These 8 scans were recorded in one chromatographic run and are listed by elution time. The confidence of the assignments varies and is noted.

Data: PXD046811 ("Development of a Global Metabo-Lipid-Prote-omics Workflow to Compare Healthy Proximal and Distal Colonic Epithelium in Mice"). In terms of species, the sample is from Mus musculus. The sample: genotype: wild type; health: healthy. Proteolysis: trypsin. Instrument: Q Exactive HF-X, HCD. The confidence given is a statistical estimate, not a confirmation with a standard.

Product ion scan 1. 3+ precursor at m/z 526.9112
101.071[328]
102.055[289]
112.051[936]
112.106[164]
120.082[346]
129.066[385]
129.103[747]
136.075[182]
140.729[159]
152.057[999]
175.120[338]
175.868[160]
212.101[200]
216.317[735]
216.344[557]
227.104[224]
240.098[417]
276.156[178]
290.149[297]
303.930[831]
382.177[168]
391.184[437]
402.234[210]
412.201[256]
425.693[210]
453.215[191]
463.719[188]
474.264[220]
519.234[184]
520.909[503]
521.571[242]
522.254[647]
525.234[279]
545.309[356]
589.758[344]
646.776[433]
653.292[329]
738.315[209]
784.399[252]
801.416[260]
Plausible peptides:
* QQQQQDFEEKDR	probable, 90%
Elemental formula: C64H99N21O26; Cleavages seen: 3 of 11; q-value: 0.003
Peak annotations: precursor-H2O+++ = 520.909, b2-NH3 = 240.098, Imm-F = 120.082, y1 = 175.120, y10-NH3++ = 653.292, a1 = 101.071, y2 = 290.149, Imm-E = 102.055, y8-NH3++ = 525.234, y6++ = 412.201, b6-H2O = 738.315

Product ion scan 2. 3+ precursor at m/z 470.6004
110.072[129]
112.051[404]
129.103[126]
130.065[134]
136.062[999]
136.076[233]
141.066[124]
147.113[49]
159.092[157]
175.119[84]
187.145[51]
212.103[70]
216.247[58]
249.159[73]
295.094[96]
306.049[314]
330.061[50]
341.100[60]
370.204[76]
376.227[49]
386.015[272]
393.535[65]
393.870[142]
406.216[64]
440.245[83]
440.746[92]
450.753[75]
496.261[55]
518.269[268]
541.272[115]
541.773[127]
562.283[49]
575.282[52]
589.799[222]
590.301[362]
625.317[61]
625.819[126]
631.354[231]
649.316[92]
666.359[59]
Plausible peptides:
* HKEAVTILSQQR	probable, 90%
Elemental formula: C60H104N20O19; Cleavages seen: 4 of 11; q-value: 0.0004
Peak annotations: y4 = 518.269, y5 = 631.354, Imm-H = 110.072, y1 = 175.119, b6 = 666.359

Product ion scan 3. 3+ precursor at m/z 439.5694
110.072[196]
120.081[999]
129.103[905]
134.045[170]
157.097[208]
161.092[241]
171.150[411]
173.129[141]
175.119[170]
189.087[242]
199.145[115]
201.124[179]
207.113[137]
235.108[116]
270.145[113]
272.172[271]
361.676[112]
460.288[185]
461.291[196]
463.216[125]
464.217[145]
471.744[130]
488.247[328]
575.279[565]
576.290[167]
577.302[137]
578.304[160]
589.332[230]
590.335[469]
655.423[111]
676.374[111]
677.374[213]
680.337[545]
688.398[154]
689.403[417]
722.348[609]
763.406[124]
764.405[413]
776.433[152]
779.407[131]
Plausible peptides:
* RHTFSEEVLAK	uncertain, 60%
* RGVTIKPTVDDD via the M+1 peak	outside chance, 10%
* another sequence or form	outside chance, 30%
The fragments do not clearly separate these candidates.
Peak annotations (top candidate): Imm-F = 120.081, y1-H2O = 129.103, Imm-H = 110.072, y2-NH3 = 201.124, y6 = 688.398

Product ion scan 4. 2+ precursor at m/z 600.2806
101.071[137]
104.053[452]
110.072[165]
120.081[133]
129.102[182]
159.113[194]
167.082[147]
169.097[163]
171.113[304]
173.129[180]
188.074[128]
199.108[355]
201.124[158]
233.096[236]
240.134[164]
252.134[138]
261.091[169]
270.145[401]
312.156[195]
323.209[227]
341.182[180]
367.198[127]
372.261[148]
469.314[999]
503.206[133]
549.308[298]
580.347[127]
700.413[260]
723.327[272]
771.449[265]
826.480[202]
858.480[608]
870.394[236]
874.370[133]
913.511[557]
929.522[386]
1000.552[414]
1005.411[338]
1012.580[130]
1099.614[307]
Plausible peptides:
* DTLFTSDSGTR	uncertain, 60%
* another sequence or form	uncertain, 40%
Peak annotations: y7 = 723.327, y8 = 870.394, b3-H2O = 312.156, Imm-F = 120.081
Probable co-eluting peptide: TPAASAVNLAGAR [z=2] - b2 = 199.108, b3 = 270.145, b4 = 341.182, y7 = 700.413, y8 = 771.449, y9 = 858.480, y10 = 929.522, y11 = 1000.552

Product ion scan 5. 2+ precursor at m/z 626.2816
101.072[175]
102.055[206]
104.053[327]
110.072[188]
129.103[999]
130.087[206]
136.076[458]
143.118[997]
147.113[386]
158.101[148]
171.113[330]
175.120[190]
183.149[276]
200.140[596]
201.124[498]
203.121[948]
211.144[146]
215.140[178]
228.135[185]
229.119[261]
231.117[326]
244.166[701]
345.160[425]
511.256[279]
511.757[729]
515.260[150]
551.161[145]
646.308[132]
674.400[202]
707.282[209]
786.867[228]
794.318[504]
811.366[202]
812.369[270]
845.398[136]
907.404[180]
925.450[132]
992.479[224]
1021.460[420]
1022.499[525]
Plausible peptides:
* MVNLSGC(+57.02)MDPK	secure, 99%
Elemental formula: C50H86N14O17S3; Cleavages seen: 6 of 10; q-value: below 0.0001
Peak annotations: y1-H2O = 129.103, a2 = 203.121, y2 = 244.166, y7 = 794.318, b3 = 345.160, y1 = 147.113, Imm-M = 104.053, b2 = 231.117, y6 = 707.282, y1-NH3 = 130.087, y8 = 907.404

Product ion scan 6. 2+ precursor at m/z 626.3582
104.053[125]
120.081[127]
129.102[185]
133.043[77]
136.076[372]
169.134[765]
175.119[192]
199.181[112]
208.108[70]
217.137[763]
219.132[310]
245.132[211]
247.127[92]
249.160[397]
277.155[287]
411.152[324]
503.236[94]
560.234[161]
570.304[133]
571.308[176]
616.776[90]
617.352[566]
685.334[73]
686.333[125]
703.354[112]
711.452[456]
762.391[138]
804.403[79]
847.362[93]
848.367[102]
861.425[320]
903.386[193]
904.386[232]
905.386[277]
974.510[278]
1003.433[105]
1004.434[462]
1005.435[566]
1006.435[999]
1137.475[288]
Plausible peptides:
* QPSDLPGIVAVR	uncertain, 60%
* another sequence or form	uncertain, 40%
Peak annotations: precursor-H2O++ = 617.352, y7 = 711.452, b4-NH3 = 411.152, y1 = 175.119, b2-H2O = 208.108

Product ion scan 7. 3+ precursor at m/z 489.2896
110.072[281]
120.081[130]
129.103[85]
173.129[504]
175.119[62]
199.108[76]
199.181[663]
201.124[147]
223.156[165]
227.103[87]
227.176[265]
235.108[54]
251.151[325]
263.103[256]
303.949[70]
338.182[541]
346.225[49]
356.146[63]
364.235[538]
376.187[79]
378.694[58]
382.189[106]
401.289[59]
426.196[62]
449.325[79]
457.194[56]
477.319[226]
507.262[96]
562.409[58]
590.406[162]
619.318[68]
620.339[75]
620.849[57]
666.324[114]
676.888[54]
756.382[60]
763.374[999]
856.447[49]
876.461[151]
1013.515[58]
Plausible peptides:
* LLLIHLPGGVDYR	secure, 99%
Elemental formula: C69H112N18O17; Cleavages seen: 8 of 12; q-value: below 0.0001
Peak annotations: y7 = 763.374, a2 = 199.181, y2 = 338.182, internal LIH = 364.235, internal IH = 251.151, Imm-H = 110.072, b2 = 227.176, internal LLIH = 477.319, internal IH-CO = 223.156, b5 = 590.406, y8 = 876.461, y6 = 666.324, y7++ = 382.189, y9++ = 507.262, internal PGGVD = 426.196, y1 = 175.119, a5 = 562.409, y9 = 1013.515, y12++ = 676.888

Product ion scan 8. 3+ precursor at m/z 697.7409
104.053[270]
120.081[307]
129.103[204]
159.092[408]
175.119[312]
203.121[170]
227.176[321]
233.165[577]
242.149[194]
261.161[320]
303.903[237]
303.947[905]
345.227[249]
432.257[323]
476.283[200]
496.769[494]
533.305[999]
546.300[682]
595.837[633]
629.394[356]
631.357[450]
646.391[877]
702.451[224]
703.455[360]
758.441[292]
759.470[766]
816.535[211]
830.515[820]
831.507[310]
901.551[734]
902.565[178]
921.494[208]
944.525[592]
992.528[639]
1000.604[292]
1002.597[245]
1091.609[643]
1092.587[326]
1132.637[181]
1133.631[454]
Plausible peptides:
* LLWHGTNVAVVAAILTSGLR	secure, 99%
Elemental formula: C96H159N27O25; Cleavages seen: 12 of 19; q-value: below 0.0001
Peak annotations: y5 = 533.305, y6 = 646.391, y8 = 830.515, y7 = 759.470, y9 = 901.551, b10++ = 546.300, b10 = 1091.609, b9 = 992.528, b11++ = 595.837, b9++ = 496.769, b12++ = 631.357, Imm-W = 159.092, y4 = 432.257, b2 = 227.176, y1 = 175.119, y10 = 1000.604, y3 = 345.227, b8 = 921.494, internal VAA = 242.149